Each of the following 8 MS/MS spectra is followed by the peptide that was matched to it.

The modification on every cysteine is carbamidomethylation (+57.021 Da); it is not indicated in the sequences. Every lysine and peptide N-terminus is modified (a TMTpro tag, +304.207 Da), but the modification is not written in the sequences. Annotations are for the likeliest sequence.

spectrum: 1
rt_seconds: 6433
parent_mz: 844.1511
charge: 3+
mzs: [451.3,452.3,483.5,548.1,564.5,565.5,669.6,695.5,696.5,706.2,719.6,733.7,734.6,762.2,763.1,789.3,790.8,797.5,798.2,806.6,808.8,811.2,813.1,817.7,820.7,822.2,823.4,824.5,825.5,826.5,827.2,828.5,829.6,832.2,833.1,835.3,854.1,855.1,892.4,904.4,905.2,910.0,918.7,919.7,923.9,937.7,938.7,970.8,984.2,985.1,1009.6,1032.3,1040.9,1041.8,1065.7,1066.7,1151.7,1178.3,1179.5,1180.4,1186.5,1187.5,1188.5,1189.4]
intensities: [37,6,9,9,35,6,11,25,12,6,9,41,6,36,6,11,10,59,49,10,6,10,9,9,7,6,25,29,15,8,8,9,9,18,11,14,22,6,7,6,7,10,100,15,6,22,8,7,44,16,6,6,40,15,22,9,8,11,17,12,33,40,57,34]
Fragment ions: 451.3 = y1 +K, 564.5 = y2 +I, 695.5 = y3 +M, 824.5 = y4 +E, 1065.7 = y7 +GAL, 483.5 = b3++ +KVE, 548.1 = b4++ +E, 669.6 = b6++ +EN, 733.7 = b7++ +Q, 762.2 = b8++ +G, 797.5 = b9++ +A, 854.1 = b10++ +L, 918.7 = b11++ +E, 984.2 = b12++ +M, 1040.9 = b13++ +I, 937.7 = y5 or a3, 452.3 = y1 isotope, 565.5 = y2 isotope, 696.5 = y3 isotope, 825.5 = y4 isotope
Likeliest peptide: KVEEENQGALEMIK [almost certain, 99%]
Chemical formula: C92[13C]21H191N21[15N]6O34S; Share of listed intensity explained: 50%; Bond coverage: 10 of 13; From protein: Cytospin-B (SPECC1, Q5M775); Species: Homo sapiens; Precursor neutral mass: 2529.431 Da

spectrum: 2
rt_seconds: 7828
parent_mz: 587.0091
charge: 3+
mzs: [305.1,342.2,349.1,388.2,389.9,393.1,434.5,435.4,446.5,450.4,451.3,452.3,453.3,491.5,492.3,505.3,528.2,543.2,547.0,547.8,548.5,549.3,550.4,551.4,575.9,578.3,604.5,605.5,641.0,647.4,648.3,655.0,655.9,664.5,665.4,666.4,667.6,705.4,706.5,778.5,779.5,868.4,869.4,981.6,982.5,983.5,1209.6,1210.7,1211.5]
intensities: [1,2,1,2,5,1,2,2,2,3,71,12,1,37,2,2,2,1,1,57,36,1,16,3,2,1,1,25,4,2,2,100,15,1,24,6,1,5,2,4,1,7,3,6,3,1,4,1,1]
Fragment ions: 451.3 = y1 +K, 868.4 = y5, 981.6 = y6 +L, 491.5 = y6++, 551.4 = b2 +M[Oxidation]V, 665.4 = b3 +N, 778.5 = b4 +I, 446.5 = b5++ +L, 655.0 = b9++, 647.4 = b3-H2O, 779.5 = b4 isotope, 869.4 = y5 isotope, 982.5 = y6 isotope
Likeliest peptide: M[Oxidation]VNILMANTK [highly likely, 95%]
Chemical formula: C64[13C]14H137N15[15N]4O21S2; Share of listed intensity explained: 54%; Bond coverage: 5 of 9; From protein: TOG array regulator of axonemal microtubules protein 2 (TOGARAM2, Q6ZUX3); Species: Homo sapiens; Precursor neutral mass: 1758.005 Da

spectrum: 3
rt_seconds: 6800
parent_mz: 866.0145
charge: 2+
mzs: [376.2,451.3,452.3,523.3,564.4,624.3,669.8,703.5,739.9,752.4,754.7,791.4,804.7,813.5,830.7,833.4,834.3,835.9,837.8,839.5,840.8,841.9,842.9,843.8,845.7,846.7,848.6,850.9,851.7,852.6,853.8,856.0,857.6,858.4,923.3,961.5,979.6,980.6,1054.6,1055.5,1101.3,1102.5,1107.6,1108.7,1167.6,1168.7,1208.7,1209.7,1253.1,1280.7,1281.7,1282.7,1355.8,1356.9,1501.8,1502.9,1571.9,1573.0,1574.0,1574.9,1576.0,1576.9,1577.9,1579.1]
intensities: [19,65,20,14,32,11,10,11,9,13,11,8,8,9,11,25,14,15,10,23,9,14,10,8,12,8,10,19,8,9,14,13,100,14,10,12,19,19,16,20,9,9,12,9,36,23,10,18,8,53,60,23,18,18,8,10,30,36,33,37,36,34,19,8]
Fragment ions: 451.3 = y1 +K, 564.4 = y2 +I, 791.4 = y4 +NL, 979.6 = y6 +ST, 1107.6 = y7 +Q, 1208.7 = y8 +T, 1355.8 = y9 +F, 376.2 = b1 +A, 523.3 = b2 +F, 624.3 = b3 +T, 752.4 = b4 +Q, 839.5 = b5 +S, 1054.6 = b7 +TN, 1167.6 = b8 +L, 1280.7 = b9 +I, 452.3 = y1 isotope, 1108.7 = y7 isotope, 1168.7 = b8 isotope, 1356.9 = y9 isotope
Likeliest peptide: AFTQSTNLIK [almost certain, 99%]
Chemical formula: C66[13C]14H133N15[15N]4O22; Share of listed intensity explained: 34%; Bond coverage: 9 of 9; From protein: Zinc finger protein 629 (ZNF629, Q9UEG4); Species: Homo sapiens; Precursor neutral mass: 1730.014 Da

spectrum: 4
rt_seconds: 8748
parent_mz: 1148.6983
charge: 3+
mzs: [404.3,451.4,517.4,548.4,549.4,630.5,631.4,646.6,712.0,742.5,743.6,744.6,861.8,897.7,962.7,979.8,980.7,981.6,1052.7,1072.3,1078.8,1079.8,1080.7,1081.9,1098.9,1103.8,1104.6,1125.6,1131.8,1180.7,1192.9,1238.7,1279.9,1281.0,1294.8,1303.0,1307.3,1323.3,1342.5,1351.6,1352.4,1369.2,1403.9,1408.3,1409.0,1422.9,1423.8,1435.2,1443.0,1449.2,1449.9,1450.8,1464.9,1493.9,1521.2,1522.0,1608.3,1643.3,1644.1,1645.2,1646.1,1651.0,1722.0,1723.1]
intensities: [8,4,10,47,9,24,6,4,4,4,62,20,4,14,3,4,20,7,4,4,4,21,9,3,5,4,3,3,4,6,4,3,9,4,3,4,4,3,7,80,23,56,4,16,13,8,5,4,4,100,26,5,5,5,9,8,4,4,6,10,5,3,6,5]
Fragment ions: 451.4 = y1 +K, 548.4 = y2 +P, 980.7 = y3 +K, 1079.8 = y4 +V, 1192.9 = y5 +I, 1279.9 = y6 +S, 1409.0 = y7 +E, 1522.0 = y8 +I, 1651.0 = y9 +E, 1722.0 = y10 +A, 1103.8 = y15++, 1303.0 = y19++, 1351.6 = y20++ +P, 1408.3 = y21++ +L, 1521.2 = y23++ +LL, 404.3 = b1 +V, 517.4 = b2 +L, 630.5 = b3 +L, 743.6 = b4 +L, 1052.7 = b7 +PPD, 1238.7 = b9 +VS, 1422.9 = b11 +AL, 1493.9 = b12 +A, 897.7 = b15++ +TQA, 1449.2 = b22++, 549.4 = y2 isotope, 631.4 = b3 isotope, 744.6 = b4 isotope, 981.6 = y3 isotope, 1080.7 = y4 isotope, 1281.0 = y6 isotope, 1423.8 = b11 isotope
Likeliest peptide: VLLLPPDVSALATQAEIESIVKPK [almost certain, 99%]
Chemical formula: C140[13C]21H274N30[15N]6O44; Share of listed intensity explained: 70%; Bond coverage: 19 of 23; From protein: Reticulon-4 (RTN4, Q9NQC3); Species: Homo sapiens; Precursor neutral mass: 3443.073 Da

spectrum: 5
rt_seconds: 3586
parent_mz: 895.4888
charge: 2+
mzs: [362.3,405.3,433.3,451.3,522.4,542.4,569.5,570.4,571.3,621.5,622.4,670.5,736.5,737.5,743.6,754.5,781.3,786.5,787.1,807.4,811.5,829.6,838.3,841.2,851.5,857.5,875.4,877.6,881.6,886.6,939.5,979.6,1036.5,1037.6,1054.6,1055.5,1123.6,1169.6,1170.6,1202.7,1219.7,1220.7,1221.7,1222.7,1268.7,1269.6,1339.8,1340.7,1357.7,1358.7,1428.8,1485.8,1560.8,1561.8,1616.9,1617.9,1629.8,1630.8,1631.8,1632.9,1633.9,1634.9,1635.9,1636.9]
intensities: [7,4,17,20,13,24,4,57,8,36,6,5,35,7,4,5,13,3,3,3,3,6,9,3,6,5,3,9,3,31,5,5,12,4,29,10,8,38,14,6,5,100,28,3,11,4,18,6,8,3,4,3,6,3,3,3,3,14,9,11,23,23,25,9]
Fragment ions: 451.3 = y1 +K, 522.4 = y2 +A, 621.5 = y3 +V, 736.5 = y4 +D, 851.5 = y5 +D, 979.6 = y7 +GA, 1123.6 = y9 +SG, 1220.7 = y10 +P, 1357.7 = y11 +H, 1428.8 = y12 +A, 362.3 = b1 +G, 433.3 = b2 +A, 570.4 = b3 +H, 754.5 = b5 +PS, 811.5 = b6 +G, 939.5 = b8 +GA, 1054.6 = b9 +D, 1169.6 = b10 +D, 1268.7 = b11 +V, 1202.7 = y10-H2O, 405.3 = a2, 542.4 = a3, 1036.5 = y8 or b9-H2O, 1339.8 = b12 or y11-H2O, 886.6 = precursor-H2O++, 571.3 = b3 isotope, 622.4 = y3 isotope, 1055.5 = b9 isotope, 1170.6 = b10 isotope, 1221.7 = y10 isotope, 1269.6 = b11 isotope, 1358.7 = y11 isotope
Likeliest peptide: GAHPSGGADDVAK [almost certain, 99%]
Chemical formula: C64[13C]14H126N18[15N]4O25; Share of listed intensity explained: 71%; Bond coverage: 11 of 12; From protein: Cytoskeleton-associated protein 4 (CKAP4, Q07065); Species: Homo sapiens; Precursor neutral mass: 1788.963 Da

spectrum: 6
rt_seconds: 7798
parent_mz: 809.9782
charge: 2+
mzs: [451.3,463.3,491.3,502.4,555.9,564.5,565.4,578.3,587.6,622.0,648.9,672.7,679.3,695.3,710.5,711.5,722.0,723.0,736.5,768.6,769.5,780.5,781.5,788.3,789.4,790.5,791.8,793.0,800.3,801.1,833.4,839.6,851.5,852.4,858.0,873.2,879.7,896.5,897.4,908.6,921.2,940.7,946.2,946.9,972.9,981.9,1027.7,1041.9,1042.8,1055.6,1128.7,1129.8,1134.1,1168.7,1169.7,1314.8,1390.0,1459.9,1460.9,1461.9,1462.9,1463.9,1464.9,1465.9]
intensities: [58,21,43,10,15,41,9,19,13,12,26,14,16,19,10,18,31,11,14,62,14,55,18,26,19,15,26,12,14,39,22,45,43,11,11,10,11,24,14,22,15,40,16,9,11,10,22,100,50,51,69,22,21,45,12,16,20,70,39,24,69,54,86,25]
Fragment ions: 451.3 = y1 +K, 564.5 = y2 +L, 711.5 = y3 +F, 768.6 = y4 +G, 839.6 = y5 +A, 940.7 = y6 +T, 1128.7 = y8 +ST, 491.3 = b1 +W, 578.3 = b2 +S, 679.3 = b3 +T, 780.5 = b4 +T, 851.5 = b5 +A, 908.6 = b6 +G, 1055.6 = b7 +F, 1168.7 = b8 +L, 833.4 = b5-H2O, 463.3 = a1, 1027.7 = a7, 801.1 = precursor-H2O++, 565.4 = y2 isotope, 769.5 = y4 isotope, 781.5 = b4 isotope, 852.4 = b5 isotope, 1129.8 = y8 isotope, 1169.7 = b8 isotope
Likeliest peptide: WSTTAGFLK [almost certain, 99%]
Chemical formula: C64[13C]14H121N13[15N]4O19; Share of listed intensity explained: 45%; Bond coverage: 8 of 8; From protein: Partitioning defective 3 homolog (PARD3, Q8TEW0); Species: Homo sapiens; Precursor neutral mass: 1617.942 Da

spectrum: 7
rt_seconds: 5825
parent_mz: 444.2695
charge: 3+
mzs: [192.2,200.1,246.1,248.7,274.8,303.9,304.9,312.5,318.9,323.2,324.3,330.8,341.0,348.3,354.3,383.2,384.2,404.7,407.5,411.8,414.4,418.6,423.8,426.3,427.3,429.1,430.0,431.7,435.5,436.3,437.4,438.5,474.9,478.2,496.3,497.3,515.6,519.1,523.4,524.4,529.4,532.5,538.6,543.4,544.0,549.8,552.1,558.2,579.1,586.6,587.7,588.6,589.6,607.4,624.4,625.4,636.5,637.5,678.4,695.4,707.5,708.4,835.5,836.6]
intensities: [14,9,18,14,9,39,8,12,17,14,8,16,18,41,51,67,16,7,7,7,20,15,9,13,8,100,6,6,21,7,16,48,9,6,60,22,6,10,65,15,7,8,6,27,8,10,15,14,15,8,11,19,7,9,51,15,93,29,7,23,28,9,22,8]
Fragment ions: 246.1 = y2 +AR, 383.2 = y3 +H, 192.2 = y3++, 496.3 = y4 +I, 248.7 = y4++, 624.4 = y5 +Q, 695.4 = y6 +A, 404.7 = y7++ +L, 523.4 = b2 +AF, 636.5 = b3 +L, 707.5 = b4 +A, 354.3 = b4++, 835.5 = b5 +Q, 474.9 = b6++ +I, 543.4 = b7++ +H, 579.1 = b8++ +A, 607.4 = y5-NH3, 678.4 = y6-NH3, 348.3 = a1 or y6++, 438.5 = precursor-H2O+++, 384.2 = y3 isotope, 497.3 = y4 isotope, 524.4 = b2 isotope, 625.4 = y5 isotope, 637.5 = b3 isotope, 708.4 = b4 isotope, 836.6 = b5 isotope
Likeliest peptide: AFLAQIHAR [almost certain, 99%]
Chemical formula: C55[13C]7H100N16[15N]2O14; Share of listed intensity explained: 60%; Bond coverage: 7 of 8; From protein: Dystrobrevin alpha (DTNA, Q9Y4J8); Species: Homo sapiens; Precursor neutral mass: 1329.787 Da

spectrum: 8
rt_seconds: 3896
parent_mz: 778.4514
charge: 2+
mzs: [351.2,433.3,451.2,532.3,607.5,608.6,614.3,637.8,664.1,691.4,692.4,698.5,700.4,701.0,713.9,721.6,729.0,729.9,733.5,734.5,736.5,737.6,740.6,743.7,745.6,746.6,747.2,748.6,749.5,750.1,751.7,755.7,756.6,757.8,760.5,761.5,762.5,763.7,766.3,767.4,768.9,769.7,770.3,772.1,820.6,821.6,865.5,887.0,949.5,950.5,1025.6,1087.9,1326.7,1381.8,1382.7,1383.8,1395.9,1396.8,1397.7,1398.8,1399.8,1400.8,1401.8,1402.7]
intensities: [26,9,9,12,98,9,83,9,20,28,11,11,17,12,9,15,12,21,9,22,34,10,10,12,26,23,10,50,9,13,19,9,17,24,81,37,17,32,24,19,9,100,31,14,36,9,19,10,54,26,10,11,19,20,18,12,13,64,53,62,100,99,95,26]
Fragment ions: 607.5 = y2 +KR, 736.5 = y3 +E, 865.5 = y4 +E, 433.3 = y4++, 691.4 = b4, 820.6 = b5 +E, 949.5 = b6 +E, 1381.8 = b7 +K, 769.7 = precursor-H2O++, 770.3 = precursor-NH3++, 608.6 = y2 isotope, 692.4 = b4 isotope, 737.6 = y3 isotope, 821.6 = b5 isotope, 950.5 = b6 isotope, 1382.7 = b7 isotope
Likeliest peptide: GSLEEEKR [highly likely, 95%]
Chemical formula: C54[13C]14H116N14[15N]4O22; Share of listed intensity explained: 28%; Bond coverage: 4 of 7; From protein: Nuclear mitotic apparatus protein 1 (NUMA1, Q14980); Species: Homo sapiens; Precursor neutral mass: 1554.888 Da

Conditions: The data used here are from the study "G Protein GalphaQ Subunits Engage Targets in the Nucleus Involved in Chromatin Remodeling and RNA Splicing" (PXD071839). In terms of species, the sample is from Homo sapiens. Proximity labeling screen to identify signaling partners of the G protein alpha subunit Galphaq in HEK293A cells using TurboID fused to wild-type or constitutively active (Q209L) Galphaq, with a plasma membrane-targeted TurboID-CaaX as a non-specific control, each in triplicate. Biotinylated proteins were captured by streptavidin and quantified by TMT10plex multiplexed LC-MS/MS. Sample details: strain: HEK293A; material: cells; extract: streptavidin pulldown of biotinylated proteins; multiplexed conditions: Galphaq(Q209L)-TurboID, Galphaq(wild type)-TurboID, TurboID-CaaX control. Proteins were cut into peptides with trypsin. Measured on Orbitrap Fusion (CID). Expect fragment mass errors of up to 0.5 m/z.